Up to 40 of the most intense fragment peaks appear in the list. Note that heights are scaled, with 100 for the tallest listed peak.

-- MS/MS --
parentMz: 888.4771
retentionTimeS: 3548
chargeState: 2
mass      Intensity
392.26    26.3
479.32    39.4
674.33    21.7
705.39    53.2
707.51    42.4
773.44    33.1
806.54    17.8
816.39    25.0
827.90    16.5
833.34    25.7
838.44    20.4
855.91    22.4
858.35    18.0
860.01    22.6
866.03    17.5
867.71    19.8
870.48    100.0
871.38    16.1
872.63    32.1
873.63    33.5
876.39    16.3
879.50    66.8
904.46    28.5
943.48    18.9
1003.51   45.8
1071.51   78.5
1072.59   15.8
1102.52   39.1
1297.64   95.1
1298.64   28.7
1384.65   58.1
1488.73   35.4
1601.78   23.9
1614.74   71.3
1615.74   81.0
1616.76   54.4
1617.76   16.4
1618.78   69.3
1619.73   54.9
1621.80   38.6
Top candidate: [TMTpro]-SSPEGAAVVQEELR, probability 0.99
Mods: a TMTpro tag on the N-terminus | Molecular formula: C69[13C]7H127N19[15N]2O27 | Monoisotopic mass: 1774.9386 Da | Mass error: +0.6 ppm | Share of listed intensity explained: 52% | Bond coverage: 9 of 13 | Protein: Nesprin-3 (SYNE3, Q6ZMZ3) | Position in protein: 718-731 | Taxon: Homo sapiens | Order taken from the database: P3-E4, G5-A6, Q10-E12
Identified fragments:
674.33: y5
773.44: y6
872.63: y7
943.48: y8
1071.51: y10
1297.64: y12
1384.65: y13
392.26: b1
479.32: b2
705.39: b4
833.34: b6
904.46: b7
1003.51: b8
1102.52: b9
1488.73: b12
1601.78: b13
816.39: b6-NH3
876.39: a7
879.50: p-H2O²⁺
1072.59: y10 iso1
1298.64: y12 iso1

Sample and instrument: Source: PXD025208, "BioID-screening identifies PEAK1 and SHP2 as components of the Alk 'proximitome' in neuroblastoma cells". This sample is of Homo sapiens origin. The study used BioID proximity labelling to identify proteins near the receptor tyrosine kinase ALK in neuroblastoma cells. Cells expressing inducible ALK-BirA* fusions were stimulated with ALKAL ligands with or without the ALK inhibitor lorlatinib. Biotinylated proteins were pulled down and quantified by TMT multiplexing. Sample details: strain: neuroblastoma cell line expressing inducible ALK-BirA*; material: cells; extract: streptavidin pull-down of biotinylated proteins. The sample was digested using trypsin. Precursors were fragmented using CID; instrument: Orbitrap Fusion Lumos. Fragment tolerance: 0.5 m/z.